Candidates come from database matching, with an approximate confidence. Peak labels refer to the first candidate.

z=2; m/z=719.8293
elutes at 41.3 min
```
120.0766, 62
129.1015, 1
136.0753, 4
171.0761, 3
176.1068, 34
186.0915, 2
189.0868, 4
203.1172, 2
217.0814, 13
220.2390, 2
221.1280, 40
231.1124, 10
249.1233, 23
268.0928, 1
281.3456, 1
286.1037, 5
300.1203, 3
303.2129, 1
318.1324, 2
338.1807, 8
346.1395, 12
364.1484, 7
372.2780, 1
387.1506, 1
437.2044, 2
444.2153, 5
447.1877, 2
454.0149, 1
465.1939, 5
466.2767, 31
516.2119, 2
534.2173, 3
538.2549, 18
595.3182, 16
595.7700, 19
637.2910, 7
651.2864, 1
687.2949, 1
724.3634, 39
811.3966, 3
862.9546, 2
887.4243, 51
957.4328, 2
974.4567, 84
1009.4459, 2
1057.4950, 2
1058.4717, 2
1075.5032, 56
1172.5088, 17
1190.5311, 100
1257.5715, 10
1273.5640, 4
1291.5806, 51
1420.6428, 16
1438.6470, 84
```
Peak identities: 1190.5311 y9+; 974.4567 y7+; 1438.6470 parent+; 1075.5032 y8+; 1291.5806 y10+; 887.4243 y6+; 221.1280 a2+; 724.3634 y5+; 466.2767 y3+; 249.1233 b2+; 595.7700 y9++; 538.2549 y8++; 1172.5088 y9-H2O+; 595.3182 y4+; 217.0814 internal-TD; 346.1395 b3-H2O+; 1257.5715 b10+; 231.1124 b2-H2O+; 338.1807 y2+; 364.1484 b3+; 637.2910 y10-H2O++; 444.2153 y6++; 465.1939 b4+; 136.0753 Imm-Y; 189.0868 internal-TS; 1273.5640 y10-H2O+; 171.0761 internal-TS-H2O; 534.2173 b5-H2O+; 447.1877 b4-H2O+; 957.4328 y7-NH3+; 1057.4950 y8-H2O+; 1058.4717 y8-NH3+; 437.2044 a4+
Candidate: FTDTSYEEKRY 0.99
Elemental formula: C64H91N15O23 | Monoisotopic mass: 1437.6412 Da | Precursor mass error: +2.0 ppm | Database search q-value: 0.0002 | Protein's organism: Homo sapiens

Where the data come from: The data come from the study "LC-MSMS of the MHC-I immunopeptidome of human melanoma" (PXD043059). Species: Homo sapiens. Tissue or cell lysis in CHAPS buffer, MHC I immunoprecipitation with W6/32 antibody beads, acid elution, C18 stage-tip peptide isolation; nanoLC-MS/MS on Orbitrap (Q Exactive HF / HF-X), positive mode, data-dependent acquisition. The experiment did not involve protease digestion of the sample.